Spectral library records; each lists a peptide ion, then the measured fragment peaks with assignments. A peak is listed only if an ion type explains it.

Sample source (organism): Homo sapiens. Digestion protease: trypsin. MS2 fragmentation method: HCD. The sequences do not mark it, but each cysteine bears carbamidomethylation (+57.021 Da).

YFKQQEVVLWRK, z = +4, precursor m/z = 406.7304
120.081/25 "imm F"
129.103/22 "y(1)-H2O"
136.076/100 "imm Y"
283.145/12 "a(2)"
301.693/7 "y(4)²⁺"
303.215/9 "y(2)"
351.228/6 "y(5)²⁺"
438.596/6 "y(10)³⁺"
438.930/6 "y(10)³⁺+i"
487.619/13 "y(11)³⁺"
489.295/32 "y(3)"
514.265/5 "int. KQQE"
584.337/7 "y(9)-H2O²⁺"
584.834/12 "y(9)-NH3²⁺"
602.380/46 "y(4)"
701.448/28 "y(5)"
Estimated probability: 0.99

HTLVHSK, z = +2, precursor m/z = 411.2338
110.071/100 "imm H"
129.102/29 "y(1)-H2O"
130.086/8 "y(1)-NH3"
147.113/10 "y(1)"
216.134/10 "y(2)-H2O"
225.098/12 "int. HS"
234.144/22 "y(2)"
239.113/24 "b(2)"
285.660/8 "b(5)-H2O²⁺"
294.666/9 "b(5)²⁺"
329.177/8 "b(6)-H2O²⁺"
334.188/4 "b(3)-H2O"
338.181/7 "b(6)²⁺"
350.216/8 "int. LVH"
353.193/7 "y(3)-H2O"
371.204/20 "y(3)"
402.229/47 "parent-H2O²⁺"
423.271/10 "a(4)"
433.256/16 "b(4)-H2O"
451.266/20 "b(4)"
570.316/13 "b(5)-H2O"
583.356/9 "y(5)"
657.346/9 "b(6)-H2O"
666.393/4 "y(6)-H2O"
684.403/16 "y(6)"
Estimated probability: 0.98